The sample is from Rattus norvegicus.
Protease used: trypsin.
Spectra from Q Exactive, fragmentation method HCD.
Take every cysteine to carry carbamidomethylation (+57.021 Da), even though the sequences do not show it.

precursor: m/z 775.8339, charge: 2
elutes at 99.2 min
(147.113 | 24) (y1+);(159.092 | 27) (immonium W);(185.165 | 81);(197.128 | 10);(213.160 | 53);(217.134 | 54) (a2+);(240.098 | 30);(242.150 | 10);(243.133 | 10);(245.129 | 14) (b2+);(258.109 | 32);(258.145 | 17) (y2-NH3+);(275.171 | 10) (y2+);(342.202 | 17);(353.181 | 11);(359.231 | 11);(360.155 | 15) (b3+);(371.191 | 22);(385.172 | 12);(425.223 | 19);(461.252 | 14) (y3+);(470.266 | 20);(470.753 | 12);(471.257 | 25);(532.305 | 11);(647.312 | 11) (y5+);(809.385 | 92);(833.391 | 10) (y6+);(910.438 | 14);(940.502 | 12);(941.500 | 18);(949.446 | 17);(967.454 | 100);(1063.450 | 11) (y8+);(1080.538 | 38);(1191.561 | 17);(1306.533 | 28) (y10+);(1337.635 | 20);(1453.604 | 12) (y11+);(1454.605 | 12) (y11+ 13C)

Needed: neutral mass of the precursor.
Applying (m/z − 1.00728) × 2 yields 1549.653 Da.

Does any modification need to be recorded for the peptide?
No, there is none to report.

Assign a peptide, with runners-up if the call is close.
PFDQDDWDAWQK
Probability correct: 0.99